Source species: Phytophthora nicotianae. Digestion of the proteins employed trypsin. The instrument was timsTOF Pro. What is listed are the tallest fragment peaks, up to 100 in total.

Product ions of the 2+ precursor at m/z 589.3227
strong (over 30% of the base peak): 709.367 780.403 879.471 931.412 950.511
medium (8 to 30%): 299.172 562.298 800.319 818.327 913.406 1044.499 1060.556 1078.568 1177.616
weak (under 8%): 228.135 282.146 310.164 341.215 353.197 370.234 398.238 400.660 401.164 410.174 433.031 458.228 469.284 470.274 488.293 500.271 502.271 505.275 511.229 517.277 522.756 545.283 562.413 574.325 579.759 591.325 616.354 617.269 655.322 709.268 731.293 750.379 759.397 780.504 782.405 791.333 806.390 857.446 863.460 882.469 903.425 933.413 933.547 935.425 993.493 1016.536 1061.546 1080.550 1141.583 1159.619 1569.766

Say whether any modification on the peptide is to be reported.
Nope.

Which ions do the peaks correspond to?
b2 at 228.14 | b3-NH3 at 282.15 | b3 at 299.17 | b4 at 398.24 | b5 at 469.28 | y5 at 505.28 | y6 at 562.30 | b6 at 616.35 | y7 at 709.37 | y8 at 780.40 | y9 at 879.47 | y10 at 950.51 | y11-H2O at 1060.56 | y11-NH3 at 1061.55 | y11 at 1078.57

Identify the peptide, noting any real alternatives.
VQAVAFGGSVSR
Confidence in the match: confident

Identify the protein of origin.
ER membrane protein complex subunit 1 (AM587_10009623, A0A0W8DRS3), residues 144 to 155; it is shared, with other genes numbering 4.